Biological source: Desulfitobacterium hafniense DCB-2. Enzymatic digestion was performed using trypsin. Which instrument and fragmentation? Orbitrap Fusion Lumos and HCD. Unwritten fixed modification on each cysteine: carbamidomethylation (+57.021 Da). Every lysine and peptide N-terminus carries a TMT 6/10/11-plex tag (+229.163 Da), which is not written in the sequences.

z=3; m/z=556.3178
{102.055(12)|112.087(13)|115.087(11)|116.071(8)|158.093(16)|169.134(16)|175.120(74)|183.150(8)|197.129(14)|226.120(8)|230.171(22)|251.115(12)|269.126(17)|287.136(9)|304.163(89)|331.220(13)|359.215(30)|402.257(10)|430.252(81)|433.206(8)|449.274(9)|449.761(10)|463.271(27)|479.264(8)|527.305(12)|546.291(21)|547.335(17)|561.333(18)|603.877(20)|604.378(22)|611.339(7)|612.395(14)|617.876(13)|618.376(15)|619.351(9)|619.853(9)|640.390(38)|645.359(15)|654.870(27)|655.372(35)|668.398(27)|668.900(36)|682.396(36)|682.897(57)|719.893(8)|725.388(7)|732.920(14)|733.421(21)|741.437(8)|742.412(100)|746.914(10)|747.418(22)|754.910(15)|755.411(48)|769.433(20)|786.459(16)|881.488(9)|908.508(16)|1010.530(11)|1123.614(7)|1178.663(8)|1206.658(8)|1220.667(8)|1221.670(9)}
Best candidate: EAPLERPVIEQ(deam)R (confidence 99%)
PTMs: deamidation on Q11; Elemental formula: C70[13C]4H124N19[15N]O23; Mass error: +3.8 ppm; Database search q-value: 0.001; From protein: Electron-transferring-flavoprotein dehydrogenase (Dhaf_2774, B8FX79)
Labelled peaks:
{102.055(12) E immonium|112.087(13) R-NH3 immonium|115.087(11) n/a|116.071(8) n/a|158.093(16) y1-NH3|169.134(16) int. PV-CO|175.120(74) y1|183.150(8) n/a|197.129(14) int. PV|226.120(8) n/a|230.171(22) whole tag|251.115(12) n/a|269.126(17) n/a|287.136(9) y2-NH3|304.163(89) y2|331.220(13) a1|359.215(30) b1|402.257(10) a2|430.252(81) b2|433.206(8) y3|449.274(9) n/a|449.761(10) y7++|463.271(27) b6++|479.264(8) n/a|527.305(12) b3|546.291(21) y4|547.335(17) n/a|561.333(18) b8++|603.877(20) n/a|604.378(22) n/a|611.339(7) n/a|612.395(14) a4|617.876(13) b9++|618.376(15) b9++ isotope|619.351(9) y10++|619.853(9) y10++ isotope|640.390(38) b4|645.359(15) y5|654.870(27) y11++|655.372(35) y11++ isotope|668.398(27) n/a|668.900(36) n/a|682.396(36) b10++|682.897(57) b10++ isotope|719.893(8) n/a|725.388(7) y6-NH3|732.920(14) n/a|733.421(21) n/a|741.437(8) a5|742.412(100) y6|746.914(10) b11++|747.418(22) n/a|754.910(15) n/a|755.411(48) n/a|769.433(20) b5|786.459(16) n/a|881.488(9) y7-NH3|908.508(16) b6-NH3|1010.530(11) y8-NH3|1123.614(7) y9-NH3|1178.663(8) n/a|1206.658(8) n/a|1220.667(8) y10-NH3|1221.670(9) y10-NH3 isotope}